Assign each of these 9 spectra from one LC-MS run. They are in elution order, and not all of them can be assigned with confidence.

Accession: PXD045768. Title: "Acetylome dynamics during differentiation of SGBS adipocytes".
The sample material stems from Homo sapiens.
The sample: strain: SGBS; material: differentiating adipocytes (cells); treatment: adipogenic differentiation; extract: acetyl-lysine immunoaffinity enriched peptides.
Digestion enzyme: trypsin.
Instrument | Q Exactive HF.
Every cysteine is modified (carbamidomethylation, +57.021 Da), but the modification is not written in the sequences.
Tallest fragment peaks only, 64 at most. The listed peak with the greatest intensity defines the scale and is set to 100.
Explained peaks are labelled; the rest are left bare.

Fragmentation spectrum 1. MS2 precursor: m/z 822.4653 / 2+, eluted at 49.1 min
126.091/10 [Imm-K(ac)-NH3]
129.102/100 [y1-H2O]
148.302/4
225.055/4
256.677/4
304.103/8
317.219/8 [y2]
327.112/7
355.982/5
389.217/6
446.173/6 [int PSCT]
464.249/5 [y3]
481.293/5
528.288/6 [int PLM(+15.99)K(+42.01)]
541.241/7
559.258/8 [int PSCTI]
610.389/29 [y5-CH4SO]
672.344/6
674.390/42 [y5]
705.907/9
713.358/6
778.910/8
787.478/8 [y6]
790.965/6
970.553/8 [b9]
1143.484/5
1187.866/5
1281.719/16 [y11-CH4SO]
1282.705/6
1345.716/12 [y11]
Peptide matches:
#1 GLKPSCTIIPLM(+15.99)K(+42.01)K [0.90]
Calculated monoisotopic mass: 1642.9150 Da
Matched intensity: 72%
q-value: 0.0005

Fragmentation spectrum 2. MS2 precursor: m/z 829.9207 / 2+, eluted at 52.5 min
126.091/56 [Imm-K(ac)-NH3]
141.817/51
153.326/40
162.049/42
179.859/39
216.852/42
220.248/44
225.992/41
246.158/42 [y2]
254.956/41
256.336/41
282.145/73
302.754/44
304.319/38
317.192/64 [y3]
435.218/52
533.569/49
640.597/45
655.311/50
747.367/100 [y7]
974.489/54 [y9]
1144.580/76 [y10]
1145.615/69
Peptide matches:
#1 TDQGIK(+42.01)NLSVEDAAR [0.90]
Calculated monoisotopic mass: 1657.8271 Da
Matched intensity: 33%
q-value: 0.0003

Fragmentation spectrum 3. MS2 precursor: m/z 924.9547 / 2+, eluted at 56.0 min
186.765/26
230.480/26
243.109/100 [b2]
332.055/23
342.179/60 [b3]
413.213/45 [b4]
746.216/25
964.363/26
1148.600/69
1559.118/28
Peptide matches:
#1 NQVAM(+15.99)NPQNTVFDAKR [0.60]
#2 other [0.40]

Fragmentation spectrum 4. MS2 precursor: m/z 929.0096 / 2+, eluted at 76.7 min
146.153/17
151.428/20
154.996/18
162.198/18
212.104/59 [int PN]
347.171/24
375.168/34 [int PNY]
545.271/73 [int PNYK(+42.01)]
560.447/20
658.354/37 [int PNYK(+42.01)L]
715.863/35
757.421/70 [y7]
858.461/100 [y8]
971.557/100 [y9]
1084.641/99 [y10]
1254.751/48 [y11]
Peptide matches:
#1 EVPNYK(+42.01)LITPAVVSER [0.90]
Calculated monoisotopic mass: 1856.0044 Da
Matched intensity: 80%
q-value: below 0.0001

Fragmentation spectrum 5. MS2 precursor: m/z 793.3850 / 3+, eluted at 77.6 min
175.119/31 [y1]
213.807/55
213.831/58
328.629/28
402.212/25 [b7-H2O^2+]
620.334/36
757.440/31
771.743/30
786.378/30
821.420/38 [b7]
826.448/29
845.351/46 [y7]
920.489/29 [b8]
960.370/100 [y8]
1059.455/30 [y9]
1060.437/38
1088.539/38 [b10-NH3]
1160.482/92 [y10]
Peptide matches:
#1 QQHGK(+42.01)TVVGQITVDMMYGGMR [0.80]
#2 (+42.01)-QQHGKTVVGQITVDMMYGGMR [0.10]
These differ only in where the modification sits.

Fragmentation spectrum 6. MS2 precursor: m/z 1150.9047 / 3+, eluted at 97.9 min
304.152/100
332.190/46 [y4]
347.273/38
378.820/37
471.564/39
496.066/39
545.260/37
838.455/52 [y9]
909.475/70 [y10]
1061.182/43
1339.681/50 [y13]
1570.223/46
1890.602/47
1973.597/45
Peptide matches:
#1 IKWGDAGAEYVVESTGVFTTMEK(+42.01)AGAHLQGGAK [0.35]
#2 IK(+42.01)WGDAGAEYVVESTGVFTTMEKAGAHLQGGAK [0.20]
#3 other [0.45]
These differ only in where the modification sits.

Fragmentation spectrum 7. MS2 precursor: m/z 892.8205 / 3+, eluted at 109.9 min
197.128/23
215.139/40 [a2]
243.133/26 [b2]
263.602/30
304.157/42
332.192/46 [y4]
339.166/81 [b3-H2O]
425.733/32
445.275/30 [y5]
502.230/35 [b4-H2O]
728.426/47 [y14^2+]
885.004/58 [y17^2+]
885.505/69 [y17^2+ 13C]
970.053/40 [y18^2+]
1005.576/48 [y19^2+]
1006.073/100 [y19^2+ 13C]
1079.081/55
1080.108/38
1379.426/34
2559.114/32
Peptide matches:
#1 ELNYFAK(+42.01)ALESPERPFLAILGGAK [0.90]
Calculated monoisotopic mass: 2675.4323 Da
Matched intensity: 68%
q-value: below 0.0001

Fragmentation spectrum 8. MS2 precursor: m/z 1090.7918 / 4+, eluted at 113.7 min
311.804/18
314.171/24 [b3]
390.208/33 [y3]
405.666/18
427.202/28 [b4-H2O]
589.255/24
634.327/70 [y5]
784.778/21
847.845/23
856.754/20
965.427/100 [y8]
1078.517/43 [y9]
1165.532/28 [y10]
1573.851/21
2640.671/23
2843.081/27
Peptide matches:
#1 (+42.01)-ALSMPLNGLKEEDKEPLIELFVK(+42.01)AGSDGESIGNCPFSQR [0.15]
#2 (+42.01)-ALSMPLNGLKEEDK(+42.01)EPLIELFVKAGSDGESIGNCPFSQR [0.15]
#3 (+42.01)-ALSMPLNGLK(+42.01)EEDKEPLIELFVKAGSDGESIGNCPFSQR [0.15]
#4 other [0.55]
These differ only in where the modification sits.

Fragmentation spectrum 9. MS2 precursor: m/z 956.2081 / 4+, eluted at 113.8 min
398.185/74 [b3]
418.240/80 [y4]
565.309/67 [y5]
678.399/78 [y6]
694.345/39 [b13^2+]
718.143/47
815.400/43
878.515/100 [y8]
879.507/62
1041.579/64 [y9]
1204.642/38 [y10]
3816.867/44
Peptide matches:
#1 NPWPNVDAHSGVLLQYYGMTEMNYYTVLFGVSR [0.90]
Calculated monoisotopic mass: 3820.8018 Da
Matched intensity: 73%
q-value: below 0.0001